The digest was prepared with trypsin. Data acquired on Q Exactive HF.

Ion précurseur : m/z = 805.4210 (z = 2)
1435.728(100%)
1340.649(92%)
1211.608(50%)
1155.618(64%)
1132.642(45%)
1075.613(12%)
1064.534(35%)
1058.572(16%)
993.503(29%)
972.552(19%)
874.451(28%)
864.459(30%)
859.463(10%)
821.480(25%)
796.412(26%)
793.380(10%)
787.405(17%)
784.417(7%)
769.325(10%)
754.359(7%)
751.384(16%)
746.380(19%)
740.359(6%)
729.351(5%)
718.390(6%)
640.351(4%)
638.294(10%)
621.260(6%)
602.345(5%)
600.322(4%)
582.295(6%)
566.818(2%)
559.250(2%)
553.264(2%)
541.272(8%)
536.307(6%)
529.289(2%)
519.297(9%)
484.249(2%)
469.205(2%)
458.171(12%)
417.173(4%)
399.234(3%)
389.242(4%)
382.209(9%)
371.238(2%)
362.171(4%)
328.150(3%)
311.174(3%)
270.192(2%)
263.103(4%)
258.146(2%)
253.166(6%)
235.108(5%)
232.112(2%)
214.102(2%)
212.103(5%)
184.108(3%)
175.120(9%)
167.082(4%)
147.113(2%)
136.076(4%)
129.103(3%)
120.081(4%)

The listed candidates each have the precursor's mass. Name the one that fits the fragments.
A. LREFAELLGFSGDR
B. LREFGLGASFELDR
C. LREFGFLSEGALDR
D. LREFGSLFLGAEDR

Option A. Matched b and y fragment ions: 14 for A, 7 for B, 7 for C and 7 for D.

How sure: confident, 99%
Annotation: 120.081 is imm F | 175.120 is y(1) | 235.108 is int FS | 253.166 is b(2)-NH3 | 270.192 is b(2) | 371.238 is a(3) | 382.209 is b(3)-NH3 | 399.234 is b(3) | 417.173 is y(4)-NH3 | 600.322 is b(5)-NH3 | 621.260 is y(6)-NH3 | 638.294 is y(6) | 718.390 is a(6) | 729.351 is b(6)-NH3 | 740.359 is y(13)-NH3 2+ | 746.380 is b(6) | 751.384 is y(7) | 796.412 is precursor-H2O 2+ | 859.463 is b(7) | 864.459 is y(8) | 972.552 is b(8) | 993.503 is y(9) | 1064.534 is y(10) | 1211.608 is y(11) | 1340.649 is y(12) | 1435.728 is b(13)